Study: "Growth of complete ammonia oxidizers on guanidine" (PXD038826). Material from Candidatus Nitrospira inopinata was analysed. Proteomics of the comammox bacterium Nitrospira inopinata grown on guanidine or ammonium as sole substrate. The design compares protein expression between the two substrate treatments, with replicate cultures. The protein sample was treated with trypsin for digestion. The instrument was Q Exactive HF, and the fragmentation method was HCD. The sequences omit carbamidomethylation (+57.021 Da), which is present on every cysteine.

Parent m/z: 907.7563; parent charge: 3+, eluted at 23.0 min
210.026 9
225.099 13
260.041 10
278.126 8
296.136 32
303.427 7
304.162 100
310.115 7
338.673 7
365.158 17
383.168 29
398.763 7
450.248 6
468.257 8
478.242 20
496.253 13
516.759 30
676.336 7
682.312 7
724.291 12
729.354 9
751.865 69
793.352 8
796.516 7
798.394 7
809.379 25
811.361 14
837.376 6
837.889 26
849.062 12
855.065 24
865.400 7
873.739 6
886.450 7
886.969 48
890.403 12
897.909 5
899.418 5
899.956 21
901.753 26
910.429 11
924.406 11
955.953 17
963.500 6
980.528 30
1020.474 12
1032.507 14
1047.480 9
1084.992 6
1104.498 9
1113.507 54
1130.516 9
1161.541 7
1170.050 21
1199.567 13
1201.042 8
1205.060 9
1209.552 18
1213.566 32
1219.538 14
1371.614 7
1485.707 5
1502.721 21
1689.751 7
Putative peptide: TGHSIGEEVHGN[Deamidated]GANIDNLETRDER [0.99]
Mods: deamidation on N12
Calculated monoisotopic mass: 2720.2386 Da
Share of listed intensity explained: 74%
Bond coverage: 14 of 24
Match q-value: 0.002
Species: Candidatus Nitrospira
Order taken from the database: T1-G2, G13-D17, N18-E20, T21-D23, E24-R25
Peaks accounted for:
210.026 9 ?
225.099 13 internal-HS
260.041 10 ?
278.126 8 b3-H2O
296.136 32 b3
303.427 7 ?
304.162 100 y2
310.115 7 internal-HGN[Deamidated]
338.673 7 y5++
365.158 17 b4-H2O
383.168 29 b4
398.763 7 ?
450.248 6 ?
468.257 8 a5
478.242 20 b5-H2O
496.253 13 b5
516.759 30 y8++
676.336 7 y5
682.312 7 b7
724.291 12 ?
729.354 9 ?
751.865 69 y13++
793.352 8 b8-H2O
796.516 7 ?
798.394 7 ?
809.379 25 y14++
811.361 14 b8
837.376 6 ?
837.889 26 y15++
849.062 12 ?
855.065 24 y23+++
865.400 7 ?
873.739 6 ?
886.450 7 ?
886.969 48 ?
890.403 12 ?
897.909 5 y16-NH3++
899.418 5 ?
899.956 21 ?
901.753 26 parent-H2O+++
910.429 11 b9
924.406 11 ?
955.953 17 y17++
963.500 6 ?
980.528 30 ?
1020.474 12 y18++
1032.507 14 y8
1047.480 9 b10
1084.992 6 y19++
1104.498 9 ?
1113.507 54 y20++
1130.516 9 y9-NH3
1161.541 7 y21-NH3++
1170.050 21 y21++
1199.567 13 ?
1201.042 8 b23-NH3++
1205.060 9 y22-NH3++
1209.552 18 b23++
1213.566 32 y22++
1219.538 14 b12
1371.614 7 ?
1485.707 5 y13-NH3
1502.721 21 y13
1689.751 7 b17